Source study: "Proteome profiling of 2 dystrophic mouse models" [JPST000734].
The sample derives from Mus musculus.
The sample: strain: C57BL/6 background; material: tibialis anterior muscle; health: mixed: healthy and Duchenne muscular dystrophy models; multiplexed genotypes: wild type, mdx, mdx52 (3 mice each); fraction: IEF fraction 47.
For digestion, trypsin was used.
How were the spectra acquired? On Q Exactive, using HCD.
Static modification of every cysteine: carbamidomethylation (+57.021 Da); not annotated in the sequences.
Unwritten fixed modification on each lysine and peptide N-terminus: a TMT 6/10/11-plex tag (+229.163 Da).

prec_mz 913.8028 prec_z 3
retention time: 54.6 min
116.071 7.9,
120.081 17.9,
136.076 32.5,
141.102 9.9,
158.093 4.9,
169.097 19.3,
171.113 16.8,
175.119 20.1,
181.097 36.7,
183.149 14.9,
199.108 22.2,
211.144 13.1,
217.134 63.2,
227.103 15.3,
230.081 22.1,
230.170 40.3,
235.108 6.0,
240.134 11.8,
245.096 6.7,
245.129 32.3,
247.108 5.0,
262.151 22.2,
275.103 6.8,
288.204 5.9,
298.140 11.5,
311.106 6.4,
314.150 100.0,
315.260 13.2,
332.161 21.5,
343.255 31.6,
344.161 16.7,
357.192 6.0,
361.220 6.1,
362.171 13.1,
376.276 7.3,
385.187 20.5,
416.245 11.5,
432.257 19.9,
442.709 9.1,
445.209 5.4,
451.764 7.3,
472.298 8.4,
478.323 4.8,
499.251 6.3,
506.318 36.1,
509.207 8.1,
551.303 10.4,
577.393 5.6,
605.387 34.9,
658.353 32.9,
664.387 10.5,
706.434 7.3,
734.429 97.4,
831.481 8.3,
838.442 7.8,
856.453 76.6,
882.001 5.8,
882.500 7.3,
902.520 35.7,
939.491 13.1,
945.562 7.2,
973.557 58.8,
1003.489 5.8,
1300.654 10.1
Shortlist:
#1 LYVEPAAPFSAPTYM(+15.99)PTPEAVSR: 0.99
PTMs: oxidation on M15
Theoretical neutral mass: 2738.3828 Da
Precursor error: +1.4 ppm
Explained intensity: 85%
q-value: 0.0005
Taxon: Mus musculus
Assignments:
175.119: y1+
262.151: y2+
361.220: y3+
432.257: y4+
658.353: y6+
856.453: y8+
1003.489: y9+
343.255: b1+
506.318: b2+
605.387: b3+
734.429: b4+
831.481: b5+
902.520: b6+
973.557: b7+
158.093: y1-NH3+
838.442: y8-H2O+
939.491: y9-CH4SO+
1300.654: y12-CH4SO+
315.260: a1+
478.323: a2+
577.393: a3+
706.434: a4+
945.562: a7+
141.102: int(PA-CO)
169.097: int(PA)
171.113: int(AV)
181.097: int(PT-H2O)
199.108: int(PT)
217.134: int(PF-CO)
227.103: int(EP)
235.108: int(FS)
240.134: int(PAA)
245.096: int(M(+15.99)P)
245.129: int(PF)
298.140: int(EPA)
311.106: int(YM(+15.99))
314.150: int(PFS-H2O)
332.161: int(PFS)
344.161: int(PTY-H2O)
362.171: int(PTY)
509.207: int(PTYM(+15.99))
120.081: immonium F
136.076: immonium Y
230.170: tag ion